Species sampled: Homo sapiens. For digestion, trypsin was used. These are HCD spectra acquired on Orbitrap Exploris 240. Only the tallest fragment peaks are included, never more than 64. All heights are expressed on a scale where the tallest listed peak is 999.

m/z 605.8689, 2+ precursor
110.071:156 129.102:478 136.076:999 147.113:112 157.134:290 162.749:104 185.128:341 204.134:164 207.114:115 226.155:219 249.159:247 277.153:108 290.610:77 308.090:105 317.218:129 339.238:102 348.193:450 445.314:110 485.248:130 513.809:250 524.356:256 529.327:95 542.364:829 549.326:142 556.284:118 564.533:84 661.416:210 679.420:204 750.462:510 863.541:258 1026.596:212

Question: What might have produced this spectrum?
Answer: LAYIAHPKLGK
Confidence: near certain, 99%
Competing matches: nothing close

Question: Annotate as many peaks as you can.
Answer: Imm-H = 110.07 | y1-18 = 129.10 | Imm-Y = 136.08 | y1 = 147.11 | a2 = 157.13 | b2 = 185.13 | y2 = 204.13 | internal PK = 226.16 | internal YI-28 = 249.16 | internal YI = 277.15 | y3 = 317.22 | internal PKL = 339.24 | b3 = 348.19 | y4 = 445.31 | internal YIAH = 485.25 | y9(2+) = 513.81 | y5 = 542.36 | y10(2+) = 549.33 | y6 = 679.42 | y7 = 750.46 | y8 = 863.54 | y9 = 1026.60

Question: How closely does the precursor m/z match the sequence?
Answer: Using the theoretical m/z of 605.8690, one obtains an error of -0.1 ppm.